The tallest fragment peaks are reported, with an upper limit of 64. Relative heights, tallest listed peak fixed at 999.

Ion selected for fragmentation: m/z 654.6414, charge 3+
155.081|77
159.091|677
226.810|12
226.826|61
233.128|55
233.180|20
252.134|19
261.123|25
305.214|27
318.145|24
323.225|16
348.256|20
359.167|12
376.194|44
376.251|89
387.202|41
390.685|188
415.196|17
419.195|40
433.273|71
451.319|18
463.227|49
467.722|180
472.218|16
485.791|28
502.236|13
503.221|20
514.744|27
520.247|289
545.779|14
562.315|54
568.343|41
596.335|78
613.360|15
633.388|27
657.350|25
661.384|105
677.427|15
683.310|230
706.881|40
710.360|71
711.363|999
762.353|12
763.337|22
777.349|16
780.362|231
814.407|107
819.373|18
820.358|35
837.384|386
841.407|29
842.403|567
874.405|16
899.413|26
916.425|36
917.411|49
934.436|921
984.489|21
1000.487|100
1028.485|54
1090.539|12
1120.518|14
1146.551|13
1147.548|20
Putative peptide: (+304.21)-AGYDMWPGPYGSGGSR (prob. 0.99)
Modified residues: a TMTpro tag on the N-terminus
Elemental formula: C81[13C]7H125N21[15N]2O26S
Monoisotopic mass: 1960.9062 Da
Error: -2.0 ppm
Share of listed intensity explained: 89%
Bond coverage: 12 of 15
Neutral mass: 1960.902 Da
Residues whose order the peaks leave open: G13-R16
Assignments: y(4) = 376.194 | y(5) = 463.227 | y(6) = 520.247 | y(7) = 683.310 | y(8) = 780.362 | y(8)²⁺ = 390.685 | y(9) = 837.384 | y(9)²⁺ = 419.195 | y(10) = 934.436 | y(10)²⁺ = 467.722 | y(11) = 1120.518 | b(1) = 376.251 | b(2) = 433.273 | b(3) = 596.335 | b(4) = 711.363 | b(5) = 842.403 | b(6) = 1028.485 | y(4)-NH3 = 359.167 | y(6)-H2O = 502.236 | y(6)-NH3 = 503.221 | y(8)-H2O = 762.353 | y(8)-NH3 = 763.337 | y(9)-H2O = 819.373 | y(9)-NH3 = 820.358 | y(10)-H2O = 916.425 | y(10)-NH3 = 917.411 | a(1) = 348.256 | a(3) = 568.343 | a(5) = 814.407 | a(6) = 1000.487 | int PG = 155.081 | int PY-CO = 233.128 | int PGP = 252.134 | int PY = 261.123 | int GPY = 318.145 | int PGPY = 415.196 | int PGPYG = 472.218 | imm W = 159.091 | tag ion = 305.214

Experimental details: The protein sample was treated with trypsin for digestion. Recorded on Orbitrap Fusion Lumos.